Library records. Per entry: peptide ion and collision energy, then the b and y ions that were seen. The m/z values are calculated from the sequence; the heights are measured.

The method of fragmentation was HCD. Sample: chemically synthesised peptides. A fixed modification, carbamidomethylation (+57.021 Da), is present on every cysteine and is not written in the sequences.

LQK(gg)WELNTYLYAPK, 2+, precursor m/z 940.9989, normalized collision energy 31
147.11 / 10 y1 | 242.15 / 32 b2 | 244.17 / 100 y2 | 315.20 / 45 y3 | 478.27 / 30 y4
484.29 / 88 b3 | 591.35 / 16 y5 | 645.83 / 2 b9^2+ | 670.37 / 14 b4 | 702.37 / 2 b10^2+
754.41 / 13 y6 | 799.41 / 15 b5 | 819.42 / 2 b12^2+ | 820.43 / 52 y12^2+ | 855.46 / 18 y7
884.46 / 7 y13^2+ | 912.49 / 11 b6 | 969.50 / 34 y8 | 1082.59 / 44 y9 | 1127.58 / 4 b8
1211.63 / 66 y10 | 1290.65 / 3 b9 | 1397.71 / 74 y11 | 1403.73 / 4 b10 | 1637.83 / 4 b12
1639.85 / 18 y12

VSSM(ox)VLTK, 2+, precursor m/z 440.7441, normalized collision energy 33
147.11 / 28 y1 | 187.11 / 26 b2 | 248.16 / 45 y2 | 347.69 / 2 y6^2+ | 361.24 / 46 y3
391.21 / 2 y7^2+ | 421.18 / 38 b4 | 460.31 / 23 y4 | 607.35 / 14 y5 | 694.38 / 52 y6
781.41 / 100 y7

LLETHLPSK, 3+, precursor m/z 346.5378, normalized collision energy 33
147.11 / 46 y1 | 227.18 / 5 b2 | 234.14 / 40 y2 | 291.17 / 17 y5^2+ | 331.20 / 100 y3
341.70 / 11 y6^2+ | 406.22 / 3 y7^2+ | 444.28 / 33 y4 | 462.76 / 3 y8^2+ | 581.34 / 7 y5
594.32 / 7 b5 | 682.39 / 9 y6 | 811.43 / 5 y7

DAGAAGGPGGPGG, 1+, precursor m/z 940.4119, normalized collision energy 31
230.11 / 37 y3 | 244.09 / 3 b3 | 287.14 / 17 y4 | 315.13 / 5 b4 | 344.16 / 4 y5
386.17 / 3 b5 | 441.21 / 100 y6 | 443.19 / 2 b6 | 498.23 / 37 y7 | 500.21 / 7 b7
555.25 / 25 y8 | 597.26 / 2 b8 | 626.29 / 12 y9 | 654.28 / 4 b9 | 697.33 / 2 y10
711.31 / 12 b10 | 754.35 / 3 y11 | 865.38 / 2 b12

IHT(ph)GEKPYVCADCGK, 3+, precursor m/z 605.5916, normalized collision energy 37
147.11 / 18 y1 | 204.13 / 20 y2 | 251.15 / 100 b2 | 355.63 / 3 y6^2+ | 364.16 / 62 y3
432.16 / 3 b3 | 479.19 / 25 y4 | 503.72 / 2 b8^2+ | 550.23 / 33 y5 | 599.27 / 13 y10^2+
618.23 / 11 b5 | 710.26 / 91 y6 | 746.32 / 4 b6 | 809.33 / 52 y7 | 972.39 / 26 y8
1069.44 / 65 y9

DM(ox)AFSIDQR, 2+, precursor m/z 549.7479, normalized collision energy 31
175.12 / 6 y1 | 263.07 / 73 b2 | 303.18 / 70 y2 | 334.11 / 46 b3 | 418.20 / 12 y3
481.18 / 3 b4 | 531.29 / 13 y4 | 618.32 / 75 y5 | 765.39 / 69 y6 | 836.43 / 100 y7

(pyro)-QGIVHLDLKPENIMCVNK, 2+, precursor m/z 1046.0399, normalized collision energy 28
147.11 / 6 y1 | 261.16 / 30 y2 | 282.14 / 1 b3 | 360.22 / 15 y3 | 518.27 / 62 b5
520.25 / 29 y4 | 631.36 / 35 b6 | 651.30 / 22 y5 | 720.90 / 6 b13^2+ | 746.38 / 71 b7
764.38 / 5 y6 | 786.42 / 4 b14^2+ | 787.41 / 3 y13^2+ | 855.94 / 46 y14^2+ | 859.47 / 52 b8
866.43 / 15 b15^2+ | 878.42 / 9 y7 | 905.47 / 11 y15^2+ | 915.97 / 17 b16^2+ | 972.99 / 22 b17^2+
987.56 / 63 b9 | 1007.46 / 3 y8 | 1104.52 / 100 y9 | 1213.66 / 8 b11 | 1232.61 / 23 y10
1327.70 / 5 b12 | 1345.70 / 37 y11 | 1440.78 / 10 b13 | 1460.72 / 28 y12 | 1571.83 / 12 b14
1573.81 / 17 y13 | 1710.87 / 3 y14 | 1731.86 / 5 b15 | 1830.92 / 7 b16